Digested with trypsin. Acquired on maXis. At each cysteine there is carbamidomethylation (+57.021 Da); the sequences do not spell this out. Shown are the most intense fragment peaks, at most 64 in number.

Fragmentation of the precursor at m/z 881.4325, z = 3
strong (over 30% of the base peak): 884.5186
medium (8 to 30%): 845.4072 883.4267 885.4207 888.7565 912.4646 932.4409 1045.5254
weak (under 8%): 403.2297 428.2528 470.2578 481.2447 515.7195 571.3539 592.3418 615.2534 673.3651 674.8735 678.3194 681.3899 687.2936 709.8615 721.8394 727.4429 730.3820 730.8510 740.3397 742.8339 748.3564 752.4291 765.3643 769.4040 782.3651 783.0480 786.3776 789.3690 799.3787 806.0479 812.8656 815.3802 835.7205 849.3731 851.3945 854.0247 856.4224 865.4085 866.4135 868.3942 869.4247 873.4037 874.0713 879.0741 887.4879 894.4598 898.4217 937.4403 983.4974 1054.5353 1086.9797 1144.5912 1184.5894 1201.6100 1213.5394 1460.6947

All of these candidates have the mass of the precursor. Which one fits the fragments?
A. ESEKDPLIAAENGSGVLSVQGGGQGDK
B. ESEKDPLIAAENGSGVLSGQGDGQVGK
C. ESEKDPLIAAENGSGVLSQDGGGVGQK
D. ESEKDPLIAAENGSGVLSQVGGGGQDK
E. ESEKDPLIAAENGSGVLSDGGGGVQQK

Answer E: ESEKDPLIAAENGSGVLSDGGGGVQQK. Tally of matched b and y ions: 9 for A, 9 for B, 10 for C, 9 for D and 12 for E.

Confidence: 0.99
Peak annotations:
| m/z | ion |
|---|---|
| 403.2297 | y3 |
| 673.3651 | y7 |
| 721.8394 | y16-NH3(2+) |
| 730.3820 | y8 |
| 782.3651 | b7-NH3 |
| 786.3776 | y17-NH3(2+) |
| 799.3787 | b7 |
| 845.4072 | y9 |
| 894.4598 | b8-H2O |
| 912.4646 | b8 |
| 932.4409 | y10 |
| 983.4974 | b9 |
| 1045.5254 | y11 |
| 1054.5353 | b10 |
| 1144.5912 | y12 |
| 1201.6100 | y13 |